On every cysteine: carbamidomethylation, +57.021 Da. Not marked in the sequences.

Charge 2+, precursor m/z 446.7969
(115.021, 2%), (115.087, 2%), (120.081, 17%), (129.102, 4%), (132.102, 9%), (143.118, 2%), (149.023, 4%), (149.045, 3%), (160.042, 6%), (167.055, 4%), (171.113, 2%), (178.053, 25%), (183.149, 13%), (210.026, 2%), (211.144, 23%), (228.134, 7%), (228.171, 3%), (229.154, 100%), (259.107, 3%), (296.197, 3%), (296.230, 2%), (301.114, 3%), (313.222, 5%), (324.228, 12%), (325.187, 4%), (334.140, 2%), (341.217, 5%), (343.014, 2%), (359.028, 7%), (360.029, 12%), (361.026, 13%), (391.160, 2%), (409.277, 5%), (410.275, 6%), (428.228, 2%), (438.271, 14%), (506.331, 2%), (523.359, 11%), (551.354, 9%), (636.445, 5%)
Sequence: IGGLPLIPI, probability 0.99
Elemental formula: C44H77N9O10; Share of listed intensity explained: 58%; Cleavages seen: 7 of 8; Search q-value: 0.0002; Protein match: Arf-GAP with Rho-GAP domain, ANK repeat and PH domain-containing protein 2 (ARAP2, Q8WZ64); Location: 1559-1567; Neutral mass: 891.579 Da; Peptide ends: one end was not made by the enzyme; Order not shown by the fragments: I1-G2
Assigned peaks: 132.102 -> y(1) | 143.118 -> a(2) | 171.113 -> b(2) | 211.144 -> y(2)-H2O | 228.134 -> b(3) | 229.154 -> y(2) | 313.222 -> a(4) | 324.228 -> y(3)-H2O | 325.187 -> GGLP internal | 341.217 -> b(4) | 410.275 -> a(5) | 438.271 -> b(5) | 523.359 -> a(6) | 551.354 -> b(6)

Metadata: Source organism: Homo sapiens. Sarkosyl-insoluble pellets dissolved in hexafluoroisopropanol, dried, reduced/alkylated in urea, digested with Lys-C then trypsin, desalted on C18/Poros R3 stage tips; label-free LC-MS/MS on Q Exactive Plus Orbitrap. The digest was prepared with trypsin. Fragment ions were generated by HCD.